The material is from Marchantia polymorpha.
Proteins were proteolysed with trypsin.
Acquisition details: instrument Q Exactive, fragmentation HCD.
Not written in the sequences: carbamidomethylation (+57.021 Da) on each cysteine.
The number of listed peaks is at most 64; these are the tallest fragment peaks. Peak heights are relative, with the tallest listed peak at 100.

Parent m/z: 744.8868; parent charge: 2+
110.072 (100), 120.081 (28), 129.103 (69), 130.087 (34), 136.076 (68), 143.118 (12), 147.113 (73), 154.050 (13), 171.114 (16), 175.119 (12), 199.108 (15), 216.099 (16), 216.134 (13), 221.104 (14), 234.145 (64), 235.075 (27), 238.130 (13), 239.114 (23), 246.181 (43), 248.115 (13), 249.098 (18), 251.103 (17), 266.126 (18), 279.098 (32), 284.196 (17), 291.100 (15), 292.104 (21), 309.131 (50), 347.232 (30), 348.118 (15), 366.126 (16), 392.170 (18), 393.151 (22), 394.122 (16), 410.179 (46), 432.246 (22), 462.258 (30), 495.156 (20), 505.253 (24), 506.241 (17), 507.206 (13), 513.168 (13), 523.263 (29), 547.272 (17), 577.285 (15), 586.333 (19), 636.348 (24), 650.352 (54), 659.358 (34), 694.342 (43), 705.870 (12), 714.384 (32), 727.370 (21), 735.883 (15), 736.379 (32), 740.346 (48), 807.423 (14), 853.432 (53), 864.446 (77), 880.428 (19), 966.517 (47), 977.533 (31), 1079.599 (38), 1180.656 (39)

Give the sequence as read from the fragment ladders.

From precursor m/z 744.8868 and charge 2+, the neutral mass comes to 1487.759 Da.

The y-ion series, read from the C-terminus, with a start of 19.018 (water plus a proton):
y1 147.113: +128.095 = K
y2 234.145: +87.032 = S
y3 347.232: +113.087 = L/I
y4 462.258: +115.026 = D
y5 577.285: +115.027 = D
y6 740.346: +163.061 = Y
y7 853.432: +113.086 = L/I
y8 966.517: +113.085 = L/I
y9 1079.599: +113.082 = L/I
y10 1180.656: +101.057 = T
From the end of the y ladder to the whole peptide (MH+): 308.11 = a gap (residues unknown)

b ions read from the N-terminal end; the starting point is a proton (1.007):
b ion 309.131: +308.124 = a gap (residues unknown)
b ion 410.179: +101.048 = T
b ion 523.263: +113.084 = L/I
b ion 636.348: +113.085 = L/I

Partial sequence: {308.124}TLLLYDDLSK. I and L are not distinguished.

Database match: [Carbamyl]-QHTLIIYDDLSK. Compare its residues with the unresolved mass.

The gap of 308.124 is [Carbamyl]-QH, calculated 308.123.
Peptide mass: 1487.762 Da (calculated).

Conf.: 0.85
Interpreted peaks:
immonium H: 110.072
y1-H2O: 129.103
y1-NH3: 130.087
immonium Y: 136.076
y1: 147.113
y2-H2O: 216.134
int(HT-H2O): 221.104
y2: 234.145
int(HT): 239.114
int(YD-CO): 251.103
int(YD): 279.098
b2-NH3: 292.104
b2: 309.131
y3: 347.232
b3-H2O: 392.170
b3-NH3: 393.151
b3: 410.179
y4: 462.258
b4-H2O: 505.253
b4-NH3: 506.241
int(IYDD): 507.206
b4: 523.263
y5: 577.285
b5: 636.348
y11-H2O(2+): 650.352
y11(2+): 659.358
prec-H2O(2+): 735.883
prec-NH3(2+): 736.379
y6: 740.346
y7: 853.432
y8: 966.517
y9: 1079.599
y10: 1180.656